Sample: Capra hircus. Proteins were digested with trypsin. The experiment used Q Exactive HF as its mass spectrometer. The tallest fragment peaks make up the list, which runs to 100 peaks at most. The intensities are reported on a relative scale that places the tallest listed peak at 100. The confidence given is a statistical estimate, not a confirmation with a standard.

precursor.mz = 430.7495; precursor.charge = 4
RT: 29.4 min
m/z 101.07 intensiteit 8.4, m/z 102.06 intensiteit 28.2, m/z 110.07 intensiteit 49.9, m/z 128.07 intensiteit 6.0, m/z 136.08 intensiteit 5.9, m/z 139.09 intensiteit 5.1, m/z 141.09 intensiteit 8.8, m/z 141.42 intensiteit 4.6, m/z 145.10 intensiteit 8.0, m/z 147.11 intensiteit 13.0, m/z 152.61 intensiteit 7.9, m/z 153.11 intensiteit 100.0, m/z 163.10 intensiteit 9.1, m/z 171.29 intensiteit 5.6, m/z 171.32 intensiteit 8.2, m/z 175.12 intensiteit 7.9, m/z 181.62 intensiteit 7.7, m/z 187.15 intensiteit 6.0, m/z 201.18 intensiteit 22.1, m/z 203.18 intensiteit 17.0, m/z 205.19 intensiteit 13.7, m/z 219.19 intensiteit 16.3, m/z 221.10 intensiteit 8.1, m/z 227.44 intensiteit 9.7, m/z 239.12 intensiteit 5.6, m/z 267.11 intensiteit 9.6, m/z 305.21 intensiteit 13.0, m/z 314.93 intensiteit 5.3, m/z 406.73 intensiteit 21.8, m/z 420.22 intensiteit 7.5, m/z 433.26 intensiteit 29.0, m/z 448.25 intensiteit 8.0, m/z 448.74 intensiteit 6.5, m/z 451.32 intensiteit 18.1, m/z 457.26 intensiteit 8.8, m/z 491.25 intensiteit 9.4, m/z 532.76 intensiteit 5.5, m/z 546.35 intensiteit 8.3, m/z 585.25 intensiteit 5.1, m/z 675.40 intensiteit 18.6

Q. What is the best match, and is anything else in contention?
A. (+304.21)-QIEHTLNEK(+304.21)
ID confidence: 0.99

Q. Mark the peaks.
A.
101.07 → Imm-Q
102.06 → Imm-E
110.07 → Imm-H
406.73 → b4(2+)
433.26 → b1
448.25 → b5-18(2+)
448.74 → b5-17(2+)
451.32 → y1
457.26 → b5(2+)
546.35 → b2
675.40 → b3

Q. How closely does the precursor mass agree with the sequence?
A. -5.1 ppm, based on a calculated m/z of 430.7517.